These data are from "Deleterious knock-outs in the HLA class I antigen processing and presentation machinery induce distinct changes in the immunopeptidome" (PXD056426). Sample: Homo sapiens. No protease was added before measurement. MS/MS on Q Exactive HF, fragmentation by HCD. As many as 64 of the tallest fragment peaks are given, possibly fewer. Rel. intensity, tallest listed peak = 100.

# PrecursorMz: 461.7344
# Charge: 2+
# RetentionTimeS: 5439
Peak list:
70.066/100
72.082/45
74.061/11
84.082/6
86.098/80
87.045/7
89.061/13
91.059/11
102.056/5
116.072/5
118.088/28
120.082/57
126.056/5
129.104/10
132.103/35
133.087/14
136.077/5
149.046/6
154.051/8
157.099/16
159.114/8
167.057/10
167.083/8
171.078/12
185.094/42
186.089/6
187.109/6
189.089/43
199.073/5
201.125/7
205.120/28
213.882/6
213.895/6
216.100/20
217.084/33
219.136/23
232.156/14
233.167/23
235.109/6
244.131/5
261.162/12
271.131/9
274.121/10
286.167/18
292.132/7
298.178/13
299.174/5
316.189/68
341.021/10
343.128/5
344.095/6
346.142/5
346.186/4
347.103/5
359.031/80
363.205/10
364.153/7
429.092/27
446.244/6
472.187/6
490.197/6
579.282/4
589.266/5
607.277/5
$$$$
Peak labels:
132.103,y1 +L
219.136,y2 +S
316.189,y3 +P
217.084,b2 +SE
364.153,b3 +F
607.277,b6 +SGV
201.125,y2-18
298.178,y3-18
199.073,b2-18
346.142,b3-18
490.197,b5-18
589.266,b6-18
189.089,a2
579.282,a6
129.104,internal GV-28
157.099,internal GV
167.083,internal PS-18
185.094,internal PS
235.109,internal FS
244.131,internal SGV
274.121,internal FSG-18
292.132,internal FSG
70.066,immonium P
72.082,immonium V
86.098,immonium L/I
102.056,immonium E
120.082,immonium F
Best match: SEFSGVPSL
Posterior probability: 98%
Share of listed intensity explained: 59%
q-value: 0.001
Protein: BCL-6 corepressor-like protein 1 (BCORL1, Q5H9F3)
Location: 867-875
Organism: Homo sapiens
Precursor neutral mass: 921.454 Da